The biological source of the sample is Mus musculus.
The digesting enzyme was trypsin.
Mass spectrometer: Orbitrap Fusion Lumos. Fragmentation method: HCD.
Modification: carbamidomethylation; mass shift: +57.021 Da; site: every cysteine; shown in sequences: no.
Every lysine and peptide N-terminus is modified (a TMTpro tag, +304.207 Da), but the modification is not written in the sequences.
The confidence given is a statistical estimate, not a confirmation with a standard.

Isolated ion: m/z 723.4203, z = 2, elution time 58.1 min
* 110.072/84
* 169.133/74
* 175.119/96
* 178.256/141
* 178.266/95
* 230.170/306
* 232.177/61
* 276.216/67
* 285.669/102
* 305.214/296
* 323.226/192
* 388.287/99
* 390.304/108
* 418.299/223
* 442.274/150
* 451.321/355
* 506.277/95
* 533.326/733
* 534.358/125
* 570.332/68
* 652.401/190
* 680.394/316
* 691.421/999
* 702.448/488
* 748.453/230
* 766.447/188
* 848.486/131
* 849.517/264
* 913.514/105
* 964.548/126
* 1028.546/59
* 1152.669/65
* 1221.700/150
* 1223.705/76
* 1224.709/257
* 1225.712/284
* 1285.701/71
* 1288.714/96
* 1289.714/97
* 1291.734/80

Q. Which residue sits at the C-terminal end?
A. The residue is lysine (K).

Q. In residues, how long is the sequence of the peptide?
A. It has 7 residues.

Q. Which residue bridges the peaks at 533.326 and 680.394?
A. For a gap of 147.068, the match is phenylalanine (F), with residue mass 147.068.

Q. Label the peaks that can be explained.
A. y1+ at 451.321, y4+ at 766.447, y5+ at 913.514, y6+ at 1028.546, b1+ at 418.299, b2+ at 533.326, b3+ at 680.394, b5+ at 848.486, y2-CH4SO+ at 534.358, y4-CH4SO+ at 702.448, y5-CH4SO+ at 849.517, y6-CH4SO+ at 964.548, a1+ at 390.304, a3+ at 652.401, p-CH4SO++ at 691.421, tag ion at 305.214

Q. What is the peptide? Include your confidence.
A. LDFPAM[Oxidation]K - confident

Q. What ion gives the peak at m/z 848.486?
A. m/z 848.486 represents b5+, namely the first 5 residues (LDFPA), charge 1+.

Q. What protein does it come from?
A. Lactoylglutathione lyase (Glo1, Q9CPU0), residues 61 to 67.